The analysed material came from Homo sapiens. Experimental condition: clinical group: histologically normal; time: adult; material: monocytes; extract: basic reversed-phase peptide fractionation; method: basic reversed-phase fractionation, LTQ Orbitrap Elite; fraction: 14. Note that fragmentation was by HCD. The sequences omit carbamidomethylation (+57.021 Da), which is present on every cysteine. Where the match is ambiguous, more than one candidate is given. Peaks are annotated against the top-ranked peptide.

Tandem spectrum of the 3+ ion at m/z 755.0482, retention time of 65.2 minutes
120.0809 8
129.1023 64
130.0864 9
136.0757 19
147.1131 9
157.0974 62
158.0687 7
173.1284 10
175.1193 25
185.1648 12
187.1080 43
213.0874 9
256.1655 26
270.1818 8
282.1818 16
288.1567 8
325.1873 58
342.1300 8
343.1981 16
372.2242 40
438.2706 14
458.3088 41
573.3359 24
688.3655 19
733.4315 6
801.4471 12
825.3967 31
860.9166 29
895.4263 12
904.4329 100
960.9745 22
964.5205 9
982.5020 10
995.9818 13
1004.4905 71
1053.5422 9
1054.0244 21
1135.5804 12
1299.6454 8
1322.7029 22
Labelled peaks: 175.1193 y(1) +R, 458.3088 y(4) +ALV, 573.3359 y(5) +D, 688.3655 y(6) +D, 801.4471 y(7) +L, 1135.5804 y(10) +GNY, 825.3967 y(15)++, 860.9166 y(16)++ +A, 904.4329 y(17)++ +S, 960.9745 y(18)++ +L, 1004.4905 y(19)++ +S, 1054.0244 y(20)++ +V, 157.0974 b(1) +[Carbamyl]-L, 256.1655 b(2) +V, 343.1981 b(3) +S, 895.4263 y(17)-H2O++, 995.9818 y(19)-NH3++, 325.1873 b(3)-H2O, 438.2706 b(4)-H2O, 982.5020 b(10)-NH3, 129.1023 a(1), 187.1080 VS internal, 288.1567 SLS internal, 136.0757 imm Y
Peptide call: [Carbamyl]-LVSLSAGGRDEGNYLDDALVR, secure
Modifications: carbamylation on the N-terminus | Chemical formula: C95H155N29O35 | Calculated monoisotopic mass: 2262.1240 Da | Intensity explained: 80% | Bonds covered: 12 of 20 | Precursor neutral mass: 2262.123 Da